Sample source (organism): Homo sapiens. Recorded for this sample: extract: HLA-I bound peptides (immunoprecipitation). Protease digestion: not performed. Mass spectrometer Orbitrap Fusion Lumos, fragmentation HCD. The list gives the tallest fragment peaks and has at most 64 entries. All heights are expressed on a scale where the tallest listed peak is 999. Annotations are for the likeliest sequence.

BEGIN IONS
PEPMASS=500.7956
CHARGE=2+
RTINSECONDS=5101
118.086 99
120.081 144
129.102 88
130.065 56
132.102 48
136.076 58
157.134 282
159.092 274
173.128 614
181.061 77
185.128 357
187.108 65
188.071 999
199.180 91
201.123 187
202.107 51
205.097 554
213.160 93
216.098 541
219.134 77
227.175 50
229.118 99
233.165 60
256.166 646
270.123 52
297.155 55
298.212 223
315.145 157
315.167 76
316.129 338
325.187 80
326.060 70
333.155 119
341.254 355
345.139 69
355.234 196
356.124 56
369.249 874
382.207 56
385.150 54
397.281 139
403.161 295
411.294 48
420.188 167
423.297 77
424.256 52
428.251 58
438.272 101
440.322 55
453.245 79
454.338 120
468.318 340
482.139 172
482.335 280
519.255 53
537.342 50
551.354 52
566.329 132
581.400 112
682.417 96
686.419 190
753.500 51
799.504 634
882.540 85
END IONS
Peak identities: 157.134 = a2, 159.092 = imm. W, 185.128 = b2, 205.097 = y1, 256.166 = b3, 297.155 = int. VSQ-18, 298.212 = int. AII, 315.145 = y2-18, 315.167 = int. VSQ, 316.129 = y2-17, 333.155 = y2, 341.254 = a4, 369.249 = b4, 397.281 = int. AIIV, 403.161 = y3-17, 420.188 = y3, 428.251 = int. IVSQ, 454.338 = a5, 482.335 = b5, 519.255 = y4, 581.400 = b6
Top hit: IAAIIVSQW, 0.99
Monoisotopic mass: 999.5753 Da
Explained intensity: 47%
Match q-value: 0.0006
Source protein: Adiponectin receptor protein 2 (ADIPOR2, Q86V24)
Residues: 258-266